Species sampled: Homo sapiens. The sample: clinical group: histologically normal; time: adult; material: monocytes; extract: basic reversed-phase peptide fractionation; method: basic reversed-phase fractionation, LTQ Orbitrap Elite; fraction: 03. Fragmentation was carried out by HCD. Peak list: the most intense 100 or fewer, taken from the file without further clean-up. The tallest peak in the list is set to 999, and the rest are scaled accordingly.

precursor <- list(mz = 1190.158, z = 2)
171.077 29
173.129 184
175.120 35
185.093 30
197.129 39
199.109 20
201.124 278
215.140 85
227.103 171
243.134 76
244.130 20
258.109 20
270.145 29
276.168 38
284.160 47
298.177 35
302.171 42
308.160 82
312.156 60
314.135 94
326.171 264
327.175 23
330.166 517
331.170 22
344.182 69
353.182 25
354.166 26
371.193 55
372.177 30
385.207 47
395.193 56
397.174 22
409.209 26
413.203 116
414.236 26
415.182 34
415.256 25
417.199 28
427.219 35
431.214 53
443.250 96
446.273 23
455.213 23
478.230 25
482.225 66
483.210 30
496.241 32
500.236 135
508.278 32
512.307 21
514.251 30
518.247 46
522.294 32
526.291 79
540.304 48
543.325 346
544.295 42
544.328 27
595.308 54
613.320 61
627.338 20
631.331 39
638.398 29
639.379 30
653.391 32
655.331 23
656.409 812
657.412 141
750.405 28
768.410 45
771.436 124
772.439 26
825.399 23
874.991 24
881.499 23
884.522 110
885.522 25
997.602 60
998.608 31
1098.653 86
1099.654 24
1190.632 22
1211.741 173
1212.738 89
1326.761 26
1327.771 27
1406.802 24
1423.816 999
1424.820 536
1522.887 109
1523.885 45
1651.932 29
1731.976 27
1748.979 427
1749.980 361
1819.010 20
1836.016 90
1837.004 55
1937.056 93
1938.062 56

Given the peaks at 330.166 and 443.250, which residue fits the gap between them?
Difference 113.084, in line with leucine or isoleucine (L/I) (residue mass 113.084).

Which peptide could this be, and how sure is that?
1. SLEITSPEVPDLTIIDLPGITR, 0.99

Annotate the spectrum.
1423.816 y13, 656.409 y6, 1424.820 y13 iso1, 330.166 b3, 1748.979 y16, 1749.980 y16 iso1, 543.325 y5, 201.124 b2, 326.171 PEV internal, 173.129 a2, 1211.741 y11, 227.103 PE internal, 657.412 y6 iso1, 771.436 y7, 413.203 SPEV internal, 884.522 y8, 1522.887 y14, 443.250 b4, 314.135 SPE internal, 1937.056 y18, 1836.016 y17, 1212.738 y11 iso1, 1098.653 y10, 215.140 IT internal, 308.160 PEV-H2O internal, 526.291 b5-H2O, 243.134 LE internal, 344.182 EIT internal, 613.320 b6-H2O, 312.156 b3-H2O, 997.602 y9, 1938.062 y18 iso1, 1837.004 y17 iso1, 431.214 EITS internal, 540.304 PDLTI internal, 1523.885 y14 iso1, 544.295 b5, 302.171 a3, 197.129 VP internal, 631.331 b6, 276.168 y2, 427.219 PDLT internal, 175.120 y1, 415.182 TSPE internal, 653.391 PDLTII internal, 998.608 y9 iso1, 639.379 y6-NH3, 185.093 SP internal, 1651.932 y15, 638.398 y6-H2O, 544.328 y5 iso1, 1327.771 y12 iso1, 1326.761 y12, 772.439 y7 iso1, 415.256 a4, 885.522 y8 iso1, 1406.802 y13-NH3, 1099.654 y10 iso1, 874.991 y16^2+, 327.175 PEV internal iso1, 446.273 y4, 331.170 b3 iso1, 199.109 PE-CO internal